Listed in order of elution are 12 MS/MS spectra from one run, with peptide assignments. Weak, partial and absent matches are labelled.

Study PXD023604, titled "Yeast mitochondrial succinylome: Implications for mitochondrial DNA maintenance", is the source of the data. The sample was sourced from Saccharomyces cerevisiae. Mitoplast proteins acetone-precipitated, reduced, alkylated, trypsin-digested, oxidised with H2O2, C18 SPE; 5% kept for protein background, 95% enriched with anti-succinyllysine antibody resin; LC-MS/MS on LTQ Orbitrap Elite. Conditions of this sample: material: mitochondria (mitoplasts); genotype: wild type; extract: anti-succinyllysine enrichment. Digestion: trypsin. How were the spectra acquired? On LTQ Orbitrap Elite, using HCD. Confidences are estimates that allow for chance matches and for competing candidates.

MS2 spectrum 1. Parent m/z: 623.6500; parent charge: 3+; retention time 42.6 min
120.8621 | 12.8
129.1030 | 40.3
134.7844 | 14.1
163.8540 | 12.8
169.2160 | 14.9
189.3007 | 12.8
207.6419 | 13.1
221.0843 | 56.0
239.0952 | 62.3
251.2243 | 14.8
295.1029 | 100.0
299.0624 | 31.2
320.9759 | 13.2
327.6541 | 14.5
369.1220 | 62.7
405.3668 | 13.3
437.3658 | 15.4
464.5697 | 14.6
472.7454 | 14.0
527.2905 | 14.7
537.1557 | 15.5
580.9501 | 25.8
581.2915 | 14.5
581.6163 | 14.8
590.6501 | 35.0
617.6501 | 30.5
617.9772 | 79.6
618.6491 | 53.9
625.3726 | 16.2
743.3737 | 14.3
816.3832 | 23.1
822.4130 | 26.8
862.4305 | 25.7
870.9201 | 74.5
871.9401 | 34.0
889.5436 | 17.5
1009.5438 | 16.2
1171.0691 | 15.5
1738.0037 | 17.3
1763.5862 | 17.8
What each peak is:
y1-H2O	129.1030
y8^2+	527.2905
p-H2O^3+	617.6501
p-NH3^3+	617.9772
y4	625.3726
y12^2+	743.3737
b8	816.3832
y14^2+	822.4130
y15-NH3^2+	862.4305
y15^2+	870.9201
Interpretation: KPSADSTEATQQHLK[+100.0160]K
Chance of being right: 45%
Not ruled out: KPSADSTEATQQHLKK[+100.0160] [45%]
Taxon: Saccharomyces cerevisiae
Neutral mass: 1867.928 Da

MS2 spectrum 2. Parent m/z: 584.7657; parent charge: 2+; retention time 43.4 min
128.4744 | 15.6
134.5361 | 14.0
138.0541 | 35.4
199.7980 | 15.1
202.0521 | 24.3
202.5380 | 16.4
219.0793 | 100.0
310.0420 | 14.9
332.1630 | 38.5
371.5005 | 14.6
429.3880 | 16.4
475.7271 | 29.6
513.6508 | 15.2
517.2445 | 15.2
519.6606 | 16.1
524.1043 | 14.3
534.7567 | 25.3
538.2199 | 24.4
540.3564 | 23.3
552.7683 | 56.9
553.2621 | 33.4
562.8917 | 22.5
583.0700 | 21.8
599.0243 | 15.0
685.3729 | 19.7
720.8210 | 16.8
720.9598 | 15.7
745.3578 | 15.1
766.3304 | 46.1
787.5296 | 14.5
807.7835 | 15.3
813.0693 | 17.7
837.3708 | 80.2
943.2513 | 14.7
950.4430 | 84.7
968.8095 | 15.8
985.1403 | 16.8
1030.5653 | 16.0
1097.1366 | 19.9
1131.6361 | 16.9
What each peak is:
b2	219.0793
b3	332.1630
y7^2+	475.7271
y4	538.2199
p-CH4SO^2+	552.7683
y5	766.3304
y6	837.3708
y7	950.4430
Interpretation: AM[+15.9949]IAK[+100.0160]DEM[+15.9949]K
Chance of being right: 90%
Not ruled out: AM[+15.9949]IAKDEM[+15.9949]K[+100.0160] [10%]
Modified residues: oxidation on M2, succinylation on K5 and oxidation on M8
Molecular formula: C47H81N11O19S2
Backbone bonds with an ion: 4 of 8
Taxon: Saccharomyces cerevisiae
Neutral mass: 1167.517 Da

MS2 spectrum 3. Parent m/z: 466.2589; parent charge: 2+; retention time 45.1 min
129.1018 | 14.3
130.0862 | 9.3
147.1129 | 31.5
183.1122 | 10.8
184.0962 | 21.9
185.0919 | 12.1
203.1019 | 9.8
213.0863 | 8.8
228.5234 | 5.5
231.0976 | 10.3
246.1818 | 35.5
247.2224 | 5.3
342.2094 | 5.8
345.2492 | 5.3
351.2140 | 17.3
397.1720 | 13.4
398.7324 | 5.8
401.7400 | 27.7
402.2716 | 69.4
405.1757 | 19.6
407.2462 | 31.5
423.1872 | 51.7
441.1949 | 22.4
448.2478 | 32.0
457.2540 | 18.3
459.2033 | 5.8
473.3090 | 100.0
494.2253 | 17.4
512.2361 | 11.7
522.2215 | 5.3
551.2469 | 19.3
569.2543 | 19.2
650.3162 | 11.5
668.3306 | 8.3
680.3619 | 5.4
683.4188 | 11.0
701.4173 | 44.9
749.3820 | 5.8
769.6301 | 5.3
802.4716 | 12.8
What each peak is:
y1-H2O	129.1018
y1-NH3	130.0862
y1	147.1129
a2	203.1019
b2-H2O	213.0863
b2	231.0976
y2	246.1818
y3	345.2492
y6^2+	351.2140
y7^2+	401.7400
y4	402.2716
b3-H2O	441.1949
p-H2O^2+	457.2540
y5	473.3090
b4-H2O	512.2361
b5-H2O	569.2543
b6-H2O	668.3306
y6	701.4173
y7	802.4716
Interpretation: ETK[+100.0160]AGVVK
Chance of being right: 99%
Modified residues: succinylation on K3
Molecular formula: C40H70N10O15
Backbone bonds with an ion: 7 of 7
Taxon: Saccharomyces cerevisiae
Neutral mass: 930.503 Da

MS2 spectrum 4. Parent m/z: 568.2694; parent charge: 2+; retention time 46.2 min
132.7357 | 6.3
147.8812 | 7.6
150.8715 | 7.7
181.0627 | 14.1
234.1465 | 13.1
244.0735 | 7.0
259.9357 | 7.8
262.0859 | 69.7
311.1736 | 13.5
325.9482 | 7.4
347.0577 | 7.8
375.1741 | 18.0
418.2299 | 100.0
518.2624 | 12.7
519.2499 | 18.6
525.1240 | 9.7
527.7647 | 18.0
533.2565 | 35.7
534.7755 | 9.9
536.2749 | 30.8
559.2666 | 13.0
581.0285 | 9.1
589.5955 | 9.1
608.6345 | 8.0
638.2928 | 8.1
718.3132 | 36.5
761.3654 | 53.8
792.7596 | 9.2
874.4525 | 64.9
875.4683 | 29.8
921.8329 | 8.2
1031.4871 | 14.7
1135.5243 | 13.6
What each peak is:
y2	234.1465
b2-H2O	244.0735
b2	262.0859
b3-CH4SO	311.1736
b3	375.1741
y4	418.2299
y5	533.2565
p-H2O^2+	559.2666
b5	718.3132
y6	761.3654
y7	874.4525
p	1135.5243
Interpretation: NM[+15.9949]LK[+100.0160]DPSSK
Chance of being right: 99%
Modified residues: oxidation on M2 and succinylation on K4
Molecular formula: C46H78N12O19S
Backbone bonds with an ion: 5 of 8
Taxon: Saccharomyces cerevisiae
Neutral mass: 1134.524 Da

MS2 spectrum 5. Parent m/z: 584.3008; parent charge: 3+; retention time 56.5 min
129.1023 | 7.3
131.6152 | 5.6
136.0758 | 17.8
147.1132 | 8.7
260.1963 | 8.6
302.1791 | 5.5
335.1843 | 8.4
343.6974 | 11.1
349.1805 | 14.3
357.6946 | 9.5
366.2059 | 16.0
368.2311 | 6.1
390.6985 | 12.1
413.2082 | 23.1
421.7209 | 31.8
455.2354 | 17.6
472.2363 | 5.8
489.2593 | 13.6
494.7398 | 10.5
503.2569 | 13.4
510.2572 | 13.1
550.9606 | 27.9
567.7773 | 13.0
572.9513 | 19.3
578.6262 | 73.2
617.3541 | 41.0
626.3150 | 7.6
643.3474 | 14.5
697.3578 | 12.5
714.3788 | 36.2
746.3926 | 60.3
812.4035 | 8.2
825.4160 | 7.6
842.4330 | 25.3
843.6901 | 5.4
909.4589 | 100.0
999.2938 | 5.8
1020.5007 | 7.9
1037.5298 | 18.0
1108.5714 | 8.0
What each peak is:
b2^2+	129.1023
Imm-Y	136.0758
y1	147.1132
y2	260.1963
b6-NH3^2+	349.1805
b6^2+	357.6946
b3-H2O	368.2311
b7-NH3^2+	413.2082
b7^2+	421.7209
y6^2+	455.2354
b8-NH3^2+	494.7398
b8^2+	503.2569
y7-H2O^2+	510.2572
b9^2+	567.7773
p-NH3^3+	578.6262
y4	617.3541
b5-NH3	626.3150
b5	643.3474
b6-NH3	697.3578
b6	714.3788
y5	746.3926
b7-NH3	825.4160
b7	842.4330
y6	909.4589
y7-NH3	1020.5007
y7	1037.5298
y8	1108.5714
Interpretation: KKEEQAQYEEK[+100.0160]LK
Chance of being right: 95%
Modified residues: succinylation on K11
Molecular formula: C76H123N19O28
Backbone bonds with an ion: 8 of 12
Taxon: Saccharomyces cerevisiae
Neutral mass: 1749.881 Da

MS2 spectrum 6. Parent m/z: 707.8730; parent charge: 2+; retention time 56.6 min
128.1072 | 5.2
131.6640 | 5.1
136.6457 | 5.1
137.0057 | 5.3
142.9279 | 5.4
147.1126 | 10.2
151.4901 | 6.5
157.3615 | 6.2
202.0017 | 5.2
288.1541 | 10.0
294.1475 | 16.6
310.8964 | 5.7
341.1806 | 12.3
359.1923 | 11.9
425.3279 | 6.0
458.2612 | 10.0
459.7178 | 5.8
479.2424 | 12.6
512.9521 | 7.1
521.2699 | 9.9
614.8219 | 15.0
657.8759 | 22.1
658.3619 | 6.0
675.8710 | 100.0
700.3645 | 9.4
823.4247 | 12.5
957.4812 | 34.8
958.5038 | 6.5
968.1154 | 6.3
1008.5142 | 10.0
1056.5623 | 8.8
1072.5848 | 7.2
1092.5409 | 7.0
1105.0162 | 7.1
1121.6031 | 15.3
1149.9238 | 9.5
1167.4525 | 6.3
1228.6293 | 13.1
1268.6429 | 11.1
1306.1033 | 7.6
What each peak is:
y1	147.1126
b3	288.1541
y2	294.1475
b4-H2O	341.1806
b4	359.1923
b5	458.2612
y7^2+	479.2424
y4	521.2699
y10^2+	614.8219
p-CH4SO^2+	675.8710
b7	823.4247
y7	957.4812
b9	1008.5142
y8	1056.5623
b10	1121.6031
y10	1228.6293
b11	1268.6429
Interpretation: SVTAVHK[+100.0160]ANIM[+15.9949]K
Chance of being right: 99%
Modified residues: succinylation on K7 and oxidation on M11
Molecular formula: C60H103N17O20S
Backbone bonds with an ion: 9 of 11
Taxon: Saccharomyces cerevisiae
Neutral mass: 1413.731 Da

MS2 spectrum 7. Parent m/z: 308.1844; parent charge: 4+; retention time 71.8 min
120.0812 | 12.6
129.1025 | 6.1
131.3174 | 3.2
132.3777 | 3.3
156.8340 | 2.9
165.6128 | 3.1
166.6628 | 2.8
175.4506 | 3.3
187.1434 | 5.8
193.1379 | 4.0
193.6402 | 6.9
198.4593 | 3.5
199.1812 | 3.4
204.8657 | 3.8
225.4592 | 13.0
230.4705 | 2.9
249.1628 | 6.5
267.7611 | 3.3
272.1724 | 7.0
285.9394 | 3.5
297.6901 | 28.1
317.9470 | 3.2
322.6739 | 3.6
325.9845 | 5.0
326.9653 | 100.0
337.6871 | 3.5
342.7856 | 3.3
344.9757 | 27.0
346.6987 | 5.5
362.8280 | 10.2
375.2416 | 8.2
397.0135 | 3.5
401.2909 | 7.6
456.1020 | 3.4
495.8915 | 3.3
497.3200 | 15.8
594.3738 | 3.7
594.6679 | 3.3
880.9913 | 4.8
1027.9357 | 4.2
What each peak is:
Imm-F	120.0812
y4^2+	249.1628
y2	272.1724
y5^2+	297.6901
b3	375.2416
y4	497.3200
y5	594.3738
Interpretation: KFVFNPPKPR
Chance of being right: 90%
Modified residues: none
Molecular formula: C60H92N16O12
Backbone bonds with an ion: 4 of 9
Taxon: Saccharomyces cerevisiae
Neutral mass: 1228.708 Da

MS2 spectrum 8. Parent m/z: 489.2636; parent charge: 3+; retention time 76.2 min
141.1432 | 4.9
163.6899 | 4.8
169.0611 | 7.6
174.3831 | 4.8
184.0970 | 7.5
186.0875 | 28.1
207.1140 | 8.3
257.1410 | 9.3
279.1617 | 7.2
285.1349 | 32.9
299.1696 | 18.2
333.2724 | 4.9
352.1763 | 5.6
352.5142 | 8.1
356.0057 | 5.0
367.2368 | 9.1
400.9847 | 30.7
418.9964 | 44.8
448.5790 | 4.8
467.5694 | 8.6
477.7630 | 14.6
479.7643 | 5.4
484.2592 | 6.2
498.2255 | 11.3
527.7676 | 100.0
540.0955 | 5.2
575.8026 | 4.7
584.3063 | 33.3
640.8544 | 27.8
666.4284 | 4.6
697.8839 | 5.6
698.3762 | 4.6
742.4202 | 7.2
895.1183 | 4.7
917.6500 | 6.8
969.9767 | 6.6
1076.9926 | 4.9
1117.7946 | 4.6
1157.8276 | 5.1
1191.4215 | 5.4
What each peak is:
b2-NH3	169.0611
b2	186.0875
y4^2+	279.1617
b3	299.1696
y8^2+	527.7676
y9-NH3^2+	575.8026
y9^2+	584.3063
y10^2+	640.8544
y11^2+	697.8839
Interpretation: ANLLPK[+100.0160]GDPERR
Chance of being right: 90%
Modified residues: succinylation on K6
Molecular formula: C62H104N20O21
Backbone bonds with an ion: 5 of 11
Taxon: Saccharomyces cerevisiae
Neutral mass: 1464.769 Da

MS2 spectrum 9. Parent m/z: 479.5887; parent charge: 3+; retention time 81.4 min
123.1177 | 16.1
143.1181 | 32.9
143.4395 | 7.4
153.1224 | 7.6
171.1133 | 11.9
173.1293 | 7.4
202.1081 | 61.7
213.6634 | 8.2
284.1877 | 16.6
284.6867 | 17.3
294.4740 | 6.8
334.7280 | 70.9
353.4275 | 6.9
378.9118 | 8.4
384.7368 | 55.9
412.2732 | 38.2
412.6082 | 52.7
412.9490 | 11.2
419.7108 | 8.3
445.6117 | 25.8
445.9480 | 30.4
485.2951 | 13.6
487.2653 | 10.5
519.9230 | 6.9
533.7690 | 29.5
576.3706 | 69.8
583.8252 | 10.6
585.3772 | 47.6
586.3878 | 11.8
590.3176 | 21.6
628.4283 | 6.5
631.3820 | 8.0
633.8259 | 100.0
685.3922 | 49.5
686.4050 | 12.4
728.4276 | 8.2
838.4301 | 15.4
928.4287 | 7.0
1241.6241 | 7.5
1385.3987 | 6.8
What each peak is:
a2	143.1181
b2	171.1133
y8^2+	419.7108
y5	487.2653
y9^2+	533.7690
y10^2+	590.3176
y11^2+	633.8259
y8	838.4301
Interpretation: GISLK[+100.0160]DVHGTGPR
Chance of being right: 90%
Modified residues: succinylation on K5
Molecular formula: C61H101N19O21
Backbone bonds with an ion: 5 of 12
Taxon: Saccharomyces cerevisiae
Neutral mass: 1435.744 Da

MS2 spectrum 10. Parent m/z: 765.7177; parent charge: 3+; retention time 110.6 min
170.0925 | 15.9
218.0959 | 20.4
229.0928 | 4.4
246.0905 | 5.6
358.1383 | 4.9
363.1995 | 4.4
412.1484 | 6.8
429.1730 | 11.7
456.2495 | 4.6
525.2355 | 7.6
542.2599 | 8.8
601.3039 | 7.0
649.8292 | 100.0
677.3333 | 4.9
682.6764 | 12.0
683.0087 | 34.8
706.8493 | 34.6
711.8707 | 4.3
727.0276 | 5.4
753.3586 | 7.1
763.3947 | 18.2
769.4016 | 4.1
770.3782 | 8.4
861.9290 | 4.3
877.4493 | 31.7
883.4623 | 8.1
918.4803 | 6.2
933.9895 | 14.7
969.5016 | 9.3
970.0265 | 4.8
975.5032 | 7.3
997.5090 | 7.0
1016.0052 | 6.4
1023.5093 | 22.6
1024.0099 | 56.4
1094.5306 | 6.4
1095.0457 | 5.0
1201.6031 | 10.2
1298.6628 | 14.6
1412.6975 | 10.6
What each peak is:
b3	229.0928
b4	358.1383
y3	363.1995
b5-NH3	412.1484
b5	429.1730
int K[+100.0160]IN	456.2495
b6-NH3	525.2355
b6	542.2599
y11^2+	601.3039
y12^2+	649.8292
y13^2+	706.8493
y14^2+	763.3947
b7	770.3782
y15^2+	877.4493
b8	883.4623
y16^2+	933.9895
y17^2+	969.5016
b9	997.5090
b10	1094.5306
y11	1201.6031
y12	1298.6628
y13	1412.6975
Interpretation: GGNEAIK[+100.0160]INPPTGADFHITSR
Chance of being right: 90%
Modified residues: succinylation on K7
Molecular formula: C99H155N29O34
Backbone bonds with an ion: 9 of 20
Neutral mass: 2294.131 Da

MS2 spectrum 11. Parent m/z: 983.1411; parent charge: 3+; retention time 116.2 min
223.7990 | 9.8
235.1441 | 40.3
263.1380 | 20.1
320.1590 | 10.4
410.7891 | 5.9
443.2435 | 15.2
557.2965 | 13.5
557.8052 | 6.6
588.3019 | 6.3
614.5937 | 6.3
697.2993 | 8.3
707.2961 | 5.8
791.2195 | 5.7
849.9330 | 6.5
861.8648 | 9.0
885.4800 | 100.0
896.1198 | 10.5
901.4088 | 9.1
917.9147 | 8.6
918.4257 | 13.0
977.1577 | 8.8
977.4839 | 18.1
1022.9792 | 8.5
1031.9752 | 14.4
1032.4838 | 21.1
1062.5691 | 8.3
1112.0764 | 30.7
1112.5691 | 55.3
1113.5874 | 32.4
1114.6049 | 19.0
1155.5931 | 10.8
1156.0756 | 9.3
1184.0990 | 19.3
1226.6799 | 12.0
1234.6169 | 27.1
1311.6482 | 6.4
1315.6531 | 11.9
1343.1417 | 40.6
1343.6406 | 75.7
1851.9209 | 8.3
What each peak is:
a2	235.1441
b2	263.1380
b3	320.1590
y8^2+	443.2435
y9^2+	557.2965
y5	588.3019
y8	885.4800
b17^2+	917.9147
p-NH3^3+	977.4839
b18-H2O^2+	1022.9792
b18^2+	1031.9752
b18^2+ M+1	1032.4838
y19^2+	1112.0764
y19^2+ M+1	1112.5691
y9	1113.5874
y20^2+	1155.5931
y21^2+	1184.0990
y10	1226.6799
y22^2+	1234.6169
y24^2+	1343.1417
y24^2+ M+1	1343.6406
Interpretation: YVGC[+57.0215]TGSPAGSHTIM[+15.9949]WLK[+100.0160]PTVNEVAR
Chance of being right: 90%
Modified residues: carbamidomethylation on C4, oxidation on M15 and succinylation on K18
Molecular formula: C128H199N35O41S2
Backbone bonds with an ion: 10 of 25
Taxon: Saccharomyces cerevisiae
Neutral mass: 2946.401 Da

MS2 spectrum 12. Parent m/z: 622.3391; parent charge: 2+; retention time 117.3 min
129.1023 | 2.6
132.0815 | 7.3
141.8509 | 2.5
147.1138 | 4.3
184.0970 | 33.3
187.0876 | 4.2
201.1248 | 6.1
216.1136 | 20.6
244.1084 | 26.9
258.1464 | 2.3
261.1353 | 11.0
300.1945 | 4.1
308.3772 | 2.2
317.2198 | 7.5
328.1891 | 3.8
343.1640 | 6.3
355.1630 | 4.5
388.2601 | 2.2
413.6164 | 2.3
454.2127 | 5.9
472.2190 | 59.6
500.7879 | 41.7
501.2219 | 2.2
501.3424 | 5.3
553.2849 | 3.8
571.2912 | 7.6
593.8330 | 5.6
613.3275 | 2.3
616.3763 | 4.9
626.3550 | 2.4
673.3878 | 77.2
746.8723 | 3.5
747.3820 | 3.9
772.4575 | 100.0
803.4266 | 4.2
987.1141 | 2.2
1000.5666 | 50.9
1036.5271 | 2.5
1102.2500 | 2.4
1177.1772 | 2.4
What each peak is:
y1-H2O	129.1023
y1	147.1138
a2	216.1136
b2	244.1084
y3-NH3	300.1945
y3	317.2198
y7-H2O^2+	328.1891
y4	388.2601
b3-H2O	454.2127
b3	472.2190
y9^2+	500.7879
y5	501.3424
b4-H2O	553.2849
b4	571.2912
y10^2+	593.8330
p-H2O^2+	613.3275
y6	616.3763
y7	673.3878
y8	772.4575
y9	1000.5666
Interpretation: GWK[+100.0160]VGDLAGIK
Chance of being right: 99%
Modified residues: succinylation on K3
Molecular formula: C57H90N14O17
Backbone bonds with an ion: 9 of 10
Taxon: Saccharomyces cerevisiae
Neutral mass: 1242.664 Da